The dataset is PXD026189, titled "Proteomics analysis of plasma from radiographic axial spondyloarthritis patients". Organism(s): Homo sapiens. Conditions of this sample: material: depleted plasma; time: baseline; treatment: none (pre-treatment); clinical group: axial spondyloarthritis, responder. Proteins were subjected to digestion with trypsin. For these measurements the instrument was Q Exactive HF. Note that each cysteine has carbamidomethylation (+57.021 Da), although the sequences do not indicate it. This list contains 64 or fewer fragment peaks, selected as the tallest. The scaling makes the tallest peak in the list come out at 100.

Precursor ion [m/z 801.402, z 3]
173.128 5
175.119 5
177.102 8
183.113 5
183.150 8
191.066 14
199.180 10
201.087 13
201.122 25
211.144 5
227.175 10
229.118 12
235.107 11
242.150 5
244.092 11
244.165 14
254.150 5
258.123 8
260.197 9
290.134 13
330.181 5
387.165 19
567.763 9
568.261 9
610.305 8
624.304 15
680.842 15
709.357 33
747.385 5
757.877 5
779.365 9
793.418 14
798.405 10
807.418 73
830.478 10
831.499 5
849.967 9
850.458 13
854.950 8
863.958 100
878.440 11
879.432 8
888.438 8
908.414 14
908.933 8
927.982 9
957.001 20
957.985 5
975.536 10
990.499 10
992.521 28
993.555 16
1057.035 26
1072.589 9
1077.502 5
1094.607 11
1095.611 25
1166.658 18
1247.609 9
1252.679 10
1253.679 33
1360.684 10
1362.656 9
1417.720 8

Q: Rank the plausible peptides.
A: ERGPEEEHLGILGPVIWAEVGD, probability 99%

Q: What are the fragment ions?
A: y2 = 191.066; internal-IL-CO = 199.180; internal-AE = 201.087; internal-EV-CO = 201.122; internal-IL = 227.175; internal-EV = 229.118; internal-GPV = 254.150; internal-WA = 258.123; y3 = 290.134; internal-WAE = 387.165; b10(2+) = 567.763; b10(2+) iso1 = 568.261; b11(2+) = 624.304; b12(2+) = 680.842; b13(2+) = 709.357; b14(2+) = 757.877; b15-H2O(2+) = 798.405; b15(2+) = 807.418; b16-H2O(2+) = 854.950; b16(2+) = 863.958; y8 = 888.438; b17(2+) = 957.001; b18(2+) = 992.521; b19(2+) = 1057.035; b9 = 1077.502; b11 = 1247.609; b12 = 1360.684; b13 = 1417.720